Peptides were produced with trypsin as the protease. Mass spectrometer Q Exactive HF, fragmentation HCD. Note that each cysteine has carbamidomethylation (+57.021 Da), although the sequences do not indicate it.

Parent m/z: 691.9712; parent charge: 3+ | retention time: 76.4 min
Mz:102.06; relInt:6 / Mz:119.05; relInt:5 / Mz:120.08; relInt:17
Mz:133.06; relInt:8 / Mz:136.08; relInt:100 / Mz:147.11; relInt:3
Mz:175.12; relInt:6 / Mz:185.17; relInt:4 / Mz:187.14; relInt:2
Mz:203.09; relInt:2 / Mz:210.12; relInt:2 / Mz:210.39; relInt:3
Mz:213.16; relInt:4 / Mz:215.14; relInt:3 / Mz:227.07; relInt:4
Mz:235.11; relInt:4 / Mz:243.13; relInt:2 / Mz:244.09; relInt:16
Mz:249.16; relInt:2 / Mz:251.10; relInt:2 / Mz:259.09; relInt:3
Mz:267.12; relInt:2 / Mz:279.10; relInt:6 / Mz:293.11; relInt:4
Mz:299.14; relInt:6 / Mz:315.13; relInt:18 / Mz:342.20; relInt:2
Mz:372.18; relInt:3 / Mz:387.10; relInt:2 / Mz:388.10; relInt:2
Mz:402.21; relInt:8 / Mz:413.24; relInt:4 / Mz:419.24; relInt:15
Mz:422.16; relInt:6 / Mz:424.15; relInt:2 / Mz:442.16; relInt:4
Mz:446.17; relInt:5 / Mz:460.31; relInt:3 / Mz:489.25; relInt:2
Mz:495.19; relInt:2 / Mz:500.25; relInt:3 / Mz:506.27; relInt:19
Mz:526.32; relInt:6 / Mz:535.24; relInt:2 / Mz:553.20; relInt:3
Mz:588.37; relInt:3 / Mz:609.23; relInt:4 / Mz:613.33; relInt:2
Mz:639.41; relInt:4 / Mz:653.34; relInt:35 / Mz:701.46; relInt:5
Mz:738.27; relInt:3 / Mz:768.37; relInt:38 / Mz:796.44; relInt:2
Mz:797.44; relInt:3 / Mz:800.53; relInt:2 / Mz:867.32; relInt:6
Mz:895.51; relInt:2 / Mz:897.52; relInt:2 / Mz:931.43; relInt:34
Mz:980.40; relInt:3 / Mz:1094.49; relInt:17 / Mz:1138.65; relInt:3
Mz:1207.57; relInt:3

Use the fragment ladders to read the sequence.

Precursor m/z 691.9712 at 3+ works out to 2072.892 Da neutral mass.

y ladder as read from the C-terminus, with water plus a proton (19.018) as the base:
y1 175.12: +156.10 = R
y3 419.24: +244.12 = tentatively F + P, or L/I + M, order unknown
y4 506.27: +87.03 = S
y5 653.34: +147.07 = F
y6 768.37: +115.03 = D
y7 931.43: +163.06 = Y
y8 1094.49: +163.06 = Y
y9 1207.57: +113.08 = L/I
Spacing between the final y ion and MH+: 866.33 = a stretch of undetermined residues

b series, N-terminal end first, starting from the mass of a proton (1.007):
b2 244.09: +243.08 = tentatively D + Q, or E + N, or G + W, order unknown
b3 315.13: +71.04 = A
b4 446.17: +131.04 = M
b5 609.23: +163.06 = Y
b6 738.27: +129.04 = E
b7 867.32: +129.05 = E
b8 980.40: +113.08 = L/I

These singly charged ions give only part of the sequence: <243.08>AMYEELYYDFS<244.12>R. L = Leu or Ile.

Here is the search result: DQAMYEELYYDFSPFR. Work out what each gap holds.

243.08 = DQ (calculated 243.086)
244.12 = PF (calculated 244.121)
The peptide's calculated mass is 2072.883 Da.

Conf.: high, 99%
Fragment matches: 102.06 immonium E, 120.08 immonium F, 136.08 immonium Y, 175.12 y1, 203.09 internal AM, 210.12 y3 2+, 215.14 internal EL-CO, 227.07 b2-NH3, 235.11 internal FS, 243.13 internal EL, 244.09 b2, 251.10 internal YD-CO, 259.09 internal EE, 279.10 internal YD, 293.11 internal YE, 315.13 b3, 372.18 internal EEL, 402.21 y3-NH3, 419.24 y3, 422.16 internal YEE, 424.15 internal MYE, 442.16 internal YYD, 446.17 b4, 489.25 y4-NH3, 495.19 internal AMYE, 506.27 y4, 535.24 internal YEEL, 553.20 internal MYEE, 609.23 b5, 653.34 y5, 738.27 b6, 768.37 y6, 867.32 b7, 931.43 y7, 980.40 b8, 1094.49 y8, 1207.57 y9